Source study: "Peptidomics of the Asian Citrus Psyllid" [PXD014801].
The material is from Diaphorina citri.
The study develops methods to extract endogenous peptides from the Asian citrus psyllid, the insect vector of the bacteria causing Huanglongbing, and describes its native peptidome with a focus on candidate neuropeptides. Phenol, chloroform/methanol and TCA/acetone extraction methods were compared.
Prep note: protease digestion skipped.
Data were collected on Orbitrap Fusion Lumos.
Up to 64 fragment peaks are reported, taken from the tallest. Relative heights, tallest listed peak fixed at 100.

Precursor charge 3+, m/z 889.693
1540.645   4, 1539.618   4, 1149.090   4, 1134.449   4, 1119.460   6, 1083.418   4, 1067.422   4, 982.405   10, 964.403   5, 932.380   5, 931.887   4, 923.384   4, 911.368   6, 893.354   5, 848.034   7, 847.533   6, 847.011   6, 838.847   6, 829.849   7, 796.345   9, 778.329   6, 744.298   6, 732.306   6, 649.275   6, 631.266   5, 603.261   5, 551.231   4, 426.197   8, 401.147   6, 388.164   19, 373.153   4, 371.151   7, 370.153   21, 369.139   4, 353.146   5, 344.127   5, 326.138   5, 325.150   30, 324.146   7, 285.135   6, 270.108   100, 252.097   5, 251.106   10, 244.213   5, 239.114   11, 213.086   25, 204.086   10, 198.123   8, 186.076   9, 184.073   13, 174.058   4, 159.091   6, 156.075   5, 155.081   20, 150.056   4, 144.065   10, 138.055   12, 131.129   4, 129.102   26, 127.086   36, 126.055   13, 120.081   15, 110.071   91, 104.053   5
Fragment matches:
  150.056 y1 +M
  251.106 y2 +T
  388.164 y3 +H
  649.275 y6 +GGF
  796.345 y7 +F
  911.368 y8 +D
  982.405 y9 +A
  1119.460 y10 +H
  1539.618 y14
  838.847 y15(2+) +H
  931.887 y16(2+) +W
  155.081 b2 +GP
  270.108 b3 +D
  401.147 b4 +M
  370.153 y3-H2O
  631.266 y6-H2O
  778.329 y7-H2O
  893.354 y8-H2O
  964.403 y9-H2O
  551.231 y10-H2O(2+)
  829.849 y15-H2O(2+)
  252.097 b3-H2O
  127.086 a2
  373.153 a4
  213.086 int(PD)
  239.114 int(HT)
  285.135 int(FH)
  324.146 int(WH)
  344.127 int(PDM)
  104.053 M immonium
  110.071 H immonium
  120.081 F immonium
  159.091 W immonium
Candidate: GPDMTSTDWHGDTFHADFGGFHTM 0.99
Calculated monoisotopic mass: 2666.0591 Da
Protein match: Uncharacterized protein LOC103514327 (LOC103514327, A0A1S3DB91)
Species: Diaphorina citri
Stretches of unproven order: G1-P2, T5-D8, G11-F14, G19-F21